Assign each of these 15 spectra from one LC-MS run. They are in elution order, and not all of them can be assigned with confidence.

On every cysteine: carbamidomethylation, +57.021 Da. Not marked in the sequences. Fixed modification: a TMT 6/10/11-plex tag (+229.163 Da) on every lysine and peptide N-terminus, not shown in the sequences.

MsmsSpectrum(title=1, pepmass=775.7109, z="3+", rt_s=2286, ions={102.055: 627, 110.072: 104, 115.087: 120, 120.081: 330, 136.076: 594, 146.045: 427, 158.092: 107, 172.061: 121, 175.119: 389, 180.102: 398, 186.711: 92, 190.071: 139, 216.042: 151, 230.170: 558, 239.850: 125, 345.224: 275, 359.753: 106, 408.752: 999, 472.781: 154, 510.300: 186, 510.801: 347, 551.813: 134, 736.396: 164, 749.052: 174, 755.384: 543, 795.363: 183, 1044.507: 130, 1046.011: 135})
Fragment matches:
102.055	E immonium
136.076	Y immonium
158.092	y1-NH3
175.119	y1
216.042	Y(ph) immonium
230.170	cleaved tag
345.224	y3
408.752	b3 2+
472.781	b4 2+
551.813	b6 2+
736.396	y6
795.363	b9 2+
First choice: NKDQGTY(ph)EDYVEGLR 85%
Chemical formula: C92[13C]8H156N23[15N]2O36P; Protein's organism: Homo sapiens

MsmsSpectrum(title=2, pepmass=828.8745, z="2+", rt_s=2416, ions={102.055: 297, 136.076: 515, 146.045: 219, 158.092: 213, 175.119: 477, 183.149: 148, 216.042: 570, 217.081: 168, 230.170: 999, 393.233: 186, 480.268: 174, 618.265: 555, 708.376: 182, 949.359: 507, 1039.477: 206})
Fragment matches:
102.055	E immonium
136.076	Y immonium
158.092	y1-NH3
175.119	y1
216.042	Y(ph) immonium
217.081	internal-SE
230.170	cleaved tag
393.233	b1
480.268	b2
618.265	y4
708.376	b4
949.359	y7
1039.477	b7
First choice: YSLDSEDLY(ph)SR 95% / YSLDSEDLYS(ph)R 5%
Same sequence; the site is what is uncertain.
Chemical formula: C66[13C]4H107N15[15N]O28P; Protein's organism: Homo sapiens

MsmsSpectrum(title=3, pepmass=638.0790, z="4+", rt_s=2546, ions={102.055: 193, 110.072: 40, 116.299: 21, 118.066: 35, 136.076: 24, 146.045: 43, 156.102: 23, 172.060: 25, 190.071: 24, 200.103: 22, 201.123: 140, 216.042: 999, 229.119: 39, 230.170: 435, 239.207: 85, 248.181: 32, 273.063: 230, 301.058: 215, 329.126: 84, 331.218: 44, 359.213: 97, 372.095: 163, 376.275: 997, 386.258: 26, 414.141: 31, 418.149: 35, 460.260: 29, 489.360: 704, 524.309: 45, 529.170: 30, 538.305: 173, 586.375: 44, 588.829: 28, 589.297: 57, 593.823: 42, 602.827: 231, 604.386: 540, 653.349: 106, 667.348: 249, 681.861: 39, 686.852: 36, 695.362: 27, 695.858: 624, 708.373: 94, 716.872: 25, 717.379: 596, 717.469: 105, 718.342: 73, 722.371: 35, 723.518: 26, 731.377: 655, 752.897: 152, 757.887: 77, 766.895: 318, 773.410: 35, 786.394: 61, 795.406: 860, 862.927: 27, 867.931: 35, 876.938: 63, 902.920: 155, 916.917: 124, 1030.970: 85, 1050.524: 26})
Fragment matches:
102.055	E immonium
136.076	Y immonium
216.042	Y(ph) immonium
230.170	cleaved tag
331.218	b1
376.275	y1
489.360	y2
717.469	y4
722.371	b11-NH3 2+
786.394	b12-H2O 2+
795.406	b12 2+
916.917	b13 2+
1030.970	b15 2+
First choice: TSRSELNNLSEEY(ph)EVLK 75% / TSRSELNNLS(ph)EEYEVLK 10%
Same sequence; the site is what is uncertain.
Protein's organism: Homo sapiens

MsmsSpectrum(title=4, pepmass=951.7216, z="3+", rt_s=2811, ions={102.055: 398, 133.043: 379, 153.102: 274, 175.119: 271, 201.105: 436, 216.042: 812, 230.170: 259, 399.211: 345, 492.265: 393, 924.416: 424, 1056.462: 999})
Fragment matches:
102.055	E immonium
133.043	C(cam) immonium
175.119	y1
216.042	Y(ph) immonium
230.170	cleaved tag
399.211	y3
492.265	b2
924.416	b6
1056.462	y10
First choice: FDESTDY(ph)ICPMEPSDGVSDSHR 60%

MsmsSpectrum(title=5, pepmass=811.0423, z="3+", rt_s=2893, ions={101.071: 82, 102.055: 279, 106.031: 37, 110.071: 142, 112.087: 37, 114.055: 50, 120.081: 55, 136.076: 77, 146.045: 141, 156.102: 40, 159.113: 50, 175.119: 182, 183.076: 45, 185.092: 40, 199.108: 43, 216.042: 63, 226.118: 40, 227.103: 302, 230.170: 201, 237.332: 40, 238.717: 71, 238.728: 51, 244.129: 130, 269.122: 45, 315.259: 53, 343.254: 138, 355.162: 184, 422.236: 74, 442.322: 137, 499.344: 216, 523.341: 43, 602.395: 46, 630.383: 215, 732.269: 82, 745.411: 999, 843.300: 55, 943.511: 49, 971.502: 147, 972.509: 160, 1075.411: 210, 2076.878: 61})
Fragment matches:
101.071	Q immonium
102.055	E immonium
112.087	R-NH3 immonium
136.076	Y immonium
175.119	y1
199.108	internal-PE-CO
216.042	Y(ph) immonium
227.103	internal-PE
230.170	cleaved tag
315.259	a1
343.254	b1
355.162	internal-PEQ
442.322	b2
499.344	b3
630.383	b4
732.269	y5
745.411	b5
843.300	y6-NH3
943.511	a7
971.502	b7
972.509	b7 13C
1075.411	y8
First choice: LVGMDPEQASVTNQNEY(ph)AR 99%
Chemical formula: C96[13C]4H161N27[15N]O38PS; Protein's organism: Homo sapiens

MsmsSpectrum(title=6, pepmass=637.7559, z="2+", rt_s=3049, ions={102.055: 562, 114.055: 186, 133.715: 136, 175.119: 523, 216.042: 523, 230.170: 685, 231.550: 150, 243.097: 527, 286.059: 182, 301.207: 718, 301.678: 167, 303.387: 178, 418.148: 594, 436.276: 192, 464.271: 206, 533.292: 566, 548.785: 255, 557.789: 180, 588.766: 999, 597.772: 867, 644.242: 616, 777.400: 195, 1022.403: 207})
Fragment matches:
102.055	E immonium
175.119	y1
216.042	Y(ph) immonium
230.170	cleaved tag
301.207	b1
418.148	y2
436.276	a2
464.271	b2
533.292	b3-H3PO4
588.766	prec-H3PO4 2+
644.242	y4
First choice: AYS(ph)PEY(ph)R 99%
Chemical formula: C48[13C]4H78N11[15N]O21P2; Protein's organism: Homo sapiens

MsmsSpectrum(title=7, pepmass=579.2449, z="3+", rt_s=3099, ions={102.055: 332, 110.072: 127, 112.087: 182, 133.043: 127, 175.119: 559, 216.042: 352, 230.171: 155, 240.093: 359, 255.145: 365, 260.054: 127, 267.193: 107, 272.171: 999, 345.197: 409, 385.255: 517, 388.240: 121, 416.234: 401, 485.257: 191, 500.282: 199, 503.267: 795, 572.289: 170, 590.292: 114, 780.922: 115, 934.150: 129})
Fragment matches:
112.087	R-NH3 immonium
133.043	C(cam) immonium
175.119	y1
216.042	Y(ph) immonium
230.171	cleaved tag
255.145	y2-NH3
272.171	y2
345.197	b1
385.255	y3
388.240	a2
416.234	b2
485.257	b3-H2O
500.282	y4
503.267	b3
572.289	b4-H2O
590.292	b4
First choice: DASSQDCY(ph)DIPR 75% / DASS(ph)QDCYDIPR 20%
Same sequence; the site is what is uncertain.
Protein's organism: Homo sapiens

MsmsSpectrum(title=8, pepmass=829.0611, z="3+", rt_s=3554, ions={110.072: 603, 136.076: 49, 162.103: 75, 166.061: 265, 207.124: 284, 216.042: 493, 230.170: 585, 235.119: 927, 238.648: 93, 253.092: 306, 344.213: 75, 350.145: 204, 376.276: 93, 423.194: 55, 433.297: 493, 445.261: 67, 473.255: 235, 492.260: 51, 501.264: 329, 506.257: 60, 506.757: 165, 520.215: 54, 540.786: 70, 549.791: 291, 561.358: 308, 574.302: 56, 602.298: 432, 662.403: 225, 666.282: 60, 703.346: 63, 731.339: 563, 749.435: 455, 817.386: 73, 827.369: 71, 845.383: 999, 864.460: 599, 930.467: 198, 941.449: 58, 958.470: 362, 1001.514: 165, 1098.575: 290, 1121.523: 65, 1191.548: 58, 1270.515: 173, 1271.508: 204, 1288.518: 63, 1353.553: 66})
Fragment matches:
110.072	H immonium
136.076	Y immonium
207.124	internal-PH-CO
216.042	Y(ph) immonium
230.170	cleaved tag
235.119	internal-PH
253.092	internal-HD
344.213	b1
350.145	internal-PHD
376.276	y1
433.297	y2
445.261	a2
473.255	b2
492.260	y7-H2O 2+
501.264	y7 2+
540.786	y8-H2O 2+
549.791	y8 2+
561.358	y3
574.302	a3
602.298	b3
662.403	y4
666.282	internal-PHDSTQ
703.346	a4
731.339	b4
749.435	y5
817.386	a5
827.369	b5-H2O
845.383	b5
864.460	y6
930.467	a6
941.449	b6-NH3
958.470	b6
1001.514	y7
1098.575	y8
1270.515	b8-H2O
1271.508	b8-NH3
1288.518	b8
First choice: NEEENIY(ph)SVPHDSTQGK 90% / NEEENIYS(ph)VPHDSTQGK 10%
Same sequence; the site is what is uncertain.
Chemical formula: C97[13C]8H164N25[15N]2O40P; Protein's organism: Homo sapiens

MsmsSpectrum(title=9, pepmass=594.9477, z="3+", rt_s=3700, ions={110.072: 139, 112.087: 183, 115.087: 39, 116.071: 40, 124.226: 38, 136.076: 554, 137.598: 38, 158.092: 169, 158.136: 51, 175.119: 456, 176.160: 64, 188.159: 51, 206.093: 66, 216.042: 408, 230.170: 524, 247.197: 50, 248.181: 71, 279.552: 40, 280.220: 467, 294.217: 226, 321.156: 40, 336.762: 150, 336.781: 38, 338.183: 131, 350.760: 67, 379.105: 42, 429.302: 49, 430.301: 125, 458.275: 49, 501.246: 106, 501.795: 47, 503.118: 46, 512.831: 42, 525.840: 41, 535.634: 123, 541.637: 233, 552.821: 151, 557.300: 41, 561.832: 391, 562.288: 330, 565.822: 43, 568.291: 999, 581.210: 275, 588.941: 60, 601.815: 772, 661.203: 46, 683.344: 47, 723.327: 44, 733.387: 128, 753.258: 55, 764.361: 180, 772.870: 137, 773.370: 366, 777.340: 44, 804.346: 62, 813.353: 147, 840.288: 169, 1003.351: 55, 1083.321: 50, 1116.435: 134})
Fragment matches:
112.087	R-NH3 immonium
136.076	Y immonium
158.092	y1-NH3
175.119	y1
216.042	Y(ph) immonium
230.170	cleaved tag
294.217	b1 2+
321.156	y2-NH3
338.183	y2
350.760	b2 2+
503.118	internal-Y(ph)SGD
562.288	prec-H3PO4 3+
581.210	y3
588.941	prec-H2O 3+
601.815	b6 2+
723.327	b7 2+
753.258	y5
840.288	y6
1083.321	y7
First choice: KIY(ph)SGDY(ph)YR 98%
Chemical formula: C70[13C]8H119N15[15N]2O26P2

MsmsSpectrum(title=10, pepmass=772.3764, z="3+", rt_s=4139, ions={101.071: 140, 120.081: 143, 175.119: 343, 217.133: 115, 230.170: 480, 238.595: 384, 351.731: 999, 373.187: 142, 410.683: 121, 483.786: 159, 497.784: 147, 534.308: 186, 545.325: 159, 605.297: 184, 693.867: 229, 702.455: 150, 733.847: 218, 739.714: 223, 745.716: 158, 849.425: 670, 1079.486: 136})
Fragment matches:
101.071	Q immonium
120.081	F immonium
175.119	y1
230.170	cleaved tag
351.731	b2 2+
373.187	internal-QPF
497.784	b4 2+
605.297	y5
702.455	b2
733.847	b7 2+
739.714	prec-H3PO4 3+
849.425	y7
First choice: KDYETY(ph)QPFQNSTR 75% / KDYET(ph)YQPFQNSTR 10%
Same sequence; the site is what is uncertain.
Protein's organism: Homo sapiens

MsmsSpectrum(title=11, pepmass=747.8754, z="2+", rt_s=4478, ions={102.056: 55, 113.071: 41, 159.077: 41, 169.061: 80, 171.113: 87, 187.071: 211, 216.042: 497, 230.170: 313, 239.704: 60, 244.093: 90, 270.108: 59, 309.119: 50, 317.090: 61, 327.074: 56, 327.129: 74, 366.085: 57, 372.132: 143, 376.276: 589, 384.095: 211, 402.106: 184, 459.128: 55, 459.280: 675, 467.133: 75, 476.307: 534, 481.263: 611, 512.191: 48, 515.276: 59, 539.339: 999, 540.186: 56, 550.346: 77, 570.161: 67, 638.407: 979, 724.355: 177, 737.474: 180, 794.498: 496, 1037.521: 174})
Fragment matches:
230.170	cleaved tag
376.276	y1
459.280	b2
539.339	y2
First choice: TQGCS(ph)IYK 80% / T(ph)QGCSIYK 5%
Same sequence; the site is what is uncertain.
Protein's organism: Homo sapiens

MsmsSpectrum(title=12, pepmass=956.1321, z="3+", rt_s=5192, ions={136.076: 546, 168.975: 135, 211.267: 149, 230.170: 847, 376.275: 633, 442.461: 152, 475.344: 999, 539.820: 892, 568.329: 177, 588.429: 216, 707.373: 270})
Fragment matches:
136.076	Y immonium
230.170	cleaved tag
376.275	y1
475.344	y2
539.820	b5 2+
568.329	b6 2+
588.429	y3
707.373	b8 2+
First choice: KVYNDGYDDDNYDY(ph)IVK 50% / KVYNDGYDDDNY(ph)DYIVK 40%
Same sequence; the site is what is uncertain.
Protein's organism: Homo sapiens

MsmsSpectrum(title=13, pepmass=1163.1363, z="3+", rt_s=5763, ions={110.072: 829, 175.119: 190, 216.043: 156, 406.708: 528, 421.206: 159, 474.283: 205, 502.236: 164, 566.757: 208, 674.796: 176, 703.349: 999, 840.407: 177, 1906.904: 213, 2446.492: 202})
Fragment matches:
110.072	H immonium
175.119	y1
216.043	Y(ph) immonium
474.283	y3
502.236	b6 2+
566.757	b7 2+
674.796	b9 2+
703.349	b4
840.407	b5
First choice: TEQDHYETDY(ph)TTGGESCDELEEDWIR 60% / TEQDHYETDYTTGGES(ph)CDELEEDWIR 15% / TEQDHYETDYTT(ph)GGESCDELEEDWIR 10% / TEQDHYETDYT(ph)TGGESCDELEEDWIR 5%
Same sequence; the site is what is uncertain.
Protein's organism: Homo sapiens

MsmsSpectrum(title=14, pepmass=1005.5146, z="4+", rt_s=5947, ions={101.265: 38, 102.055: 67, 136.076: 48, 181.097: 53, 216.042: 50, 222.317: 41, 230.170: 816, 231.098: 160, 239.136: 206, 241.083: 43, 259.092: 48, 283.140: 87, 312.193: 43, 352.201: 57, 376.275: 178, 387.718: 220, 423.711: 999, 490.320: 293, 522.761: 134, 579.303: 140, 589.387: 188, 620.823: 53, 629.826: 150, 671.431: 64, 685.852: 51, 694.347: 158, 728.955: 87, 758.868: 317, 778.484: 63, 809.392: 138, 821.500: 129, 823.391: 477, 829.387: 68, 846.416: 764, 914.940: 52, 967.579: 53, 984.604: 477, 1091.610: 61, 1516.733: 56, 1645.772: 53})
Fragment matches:
102.055	E immonium
136.076	Y immonium
216.042	Y(ph) immonium
230.170	cleaved tag
231.098	internal-TE
241.083	internal-EE-H2O
259.092	internal-EE
283.140	internal-PGQ
312.193	internal-PTL
376.275	y1
423.711	b5 2+
490.320	y2
522.761	b7 2+
579.303	b8 2+
589.387	y3
620.823	b9-H2O 2+
629.826	b9 2+
671.431	y8 2+
694.347	b10 2+
758.868	b11 2+
821.500	y11 2+
823.391	b12 2+
829.387	b5-NH3
846.416	b5
914.940	b14-NH3 2+
967.579	y7-NH3
984.604	y7
1516.733	b11
1645.772	b12
First choice: SREEDPTLTEEEISAMY(ph)SSVNKPGQLVNK 65% / SREEDPTLTEEEISAMYS(ph)SVNKPGQLVNK 10% / SREEDPTLTEEEIS(ph)AMYSSVNKPGQLVNK 10%
Same sequence; the site is what is uncertain.
Protein's organism: Homo sapiens

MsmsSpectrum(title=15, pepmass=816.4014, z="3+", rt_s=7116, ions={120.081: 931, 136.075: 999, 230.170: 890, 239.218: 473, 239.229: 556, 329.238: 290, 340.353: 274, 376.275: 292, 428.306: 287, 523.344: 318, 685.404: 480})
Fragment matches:
120.081	F immonium
136.075	Y immonium
230.170	cleaved tag
329.238	b1
376.275	y1
428.306	b2
523.344	y2
685.404	b4
First choice: VVQEY(ph)IDAFSDYANFK 70% / VVQEYIDAFSDY(ph)ANFK 20%
Same sequence; the site is what is uncertain.
Protein's organism: Homo sapiens

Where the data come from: The specimen is from Homo sapiens. Sample conditions: material: epithelial cells; health: HER2-positive breast cancer; extract: phosphotyrosine immunoprecipitation and IMAC phosphopeptide enrichment. Proteins were digested with trypsin. Spectra were acquired by HCD fragmentation; the instrument was Q Exactive.